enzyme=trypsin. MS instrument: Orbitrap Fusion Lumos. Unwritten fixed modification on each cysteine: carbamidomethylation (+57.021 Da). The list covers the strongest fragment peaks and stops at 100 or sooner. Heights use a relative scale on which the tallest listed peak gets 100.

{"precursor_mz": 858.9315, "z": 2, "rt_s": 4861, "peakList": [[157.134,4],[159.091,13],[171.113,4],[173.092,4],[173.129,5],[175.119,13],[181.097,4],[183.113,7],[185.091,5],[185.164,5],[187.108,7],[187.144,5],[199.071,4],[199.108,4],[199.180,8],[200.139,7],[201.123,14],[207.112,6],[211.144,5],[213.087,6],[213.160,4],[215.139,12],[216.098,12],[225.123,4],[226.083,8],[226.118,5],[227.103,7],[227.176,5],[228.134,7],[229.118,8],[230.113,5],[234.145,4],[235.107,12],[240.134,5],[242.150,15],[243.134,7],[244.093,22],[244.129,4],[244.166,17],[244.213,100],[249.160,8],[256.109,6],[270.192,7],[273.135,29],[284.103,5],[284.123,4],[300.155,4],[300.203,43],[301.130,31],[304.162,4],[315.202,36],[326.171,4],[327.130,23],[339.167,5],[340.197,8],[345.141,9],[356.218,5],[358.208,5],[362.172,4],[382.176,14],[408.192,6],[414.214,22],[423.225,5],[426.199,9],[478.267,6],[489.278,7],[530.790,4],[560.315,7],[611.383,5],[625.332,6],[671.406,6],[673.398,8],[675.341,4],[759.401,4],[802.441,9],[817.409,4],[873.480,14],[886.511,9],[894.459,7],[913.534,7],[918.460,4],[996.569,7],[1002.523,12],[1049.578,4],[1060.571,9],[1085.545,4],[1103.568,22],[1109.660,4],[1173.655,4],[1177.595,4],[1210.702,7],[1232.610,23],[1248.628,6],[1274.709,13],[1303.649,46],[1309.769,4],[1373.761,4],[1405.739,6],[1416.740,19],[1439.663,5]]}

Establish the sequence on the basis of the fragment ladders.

The 2+ precursor at m/z 858.9315 corresponds to a neutral mass of 1715.848 Da.

y series, read from the C-terminus, beginning at water plus a proton (19.018):
y1 175.119: +156.101 = R
y 489.278: +314.159 = a gap that could be K + W
y 560.315: +71.037 = A
y 673.398: +113.083 = L/I
y 802.441: +129.043 = E
y 873.480: +71.039 = A
y 1002.523: +129.043 = E
y 1103.568: +101.045 = T
y 1232.610: +129.042 = E
y 1303.649: +71.039 = A
y 1416.740: +113.091 = L/I
From the last y ion to the intact peptide (MH+): 300.12 = a gap that could be H + Y, or N + W

b series, reading in from the N-terminus, initial value a proton (1.007):
b2 301.130: +300.123 = a gap that could be H + Y, or N + W
b3 414.214: +113.084 = L/I

That gives [gap 300.123]LAETEAELA[gap 314.159]R; these steps do not settle the rest. I and L are not distinguished.

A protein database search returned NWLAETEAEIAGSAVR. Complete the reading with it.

300.123 Da is NW, whose residues add up to 300.122.
314.159 Da is GSAV, whose residues add up to 314.159.
Whole peptide: calculated 1715.848 Da, measured 1715.848.

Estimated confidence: firm
Labelled peaks: y1 = 175.119 | y5 = 489.278 | y6 = 560.315 | y7 = 673.398 | y8 = 802.441 | y9 = 873.480 | y10 = 1002.523 | y11 = 1103.568 | y12 = 1232.610 | y13 = 1303.649 | y14 = 1416.740 | b2 = 301.130 | b3 = 414.214 | b2-NH3 = 284.103 | a2 = 273.135 | int. AGS = 216.098 | int. IAG = 242.150 | imm W = 159.091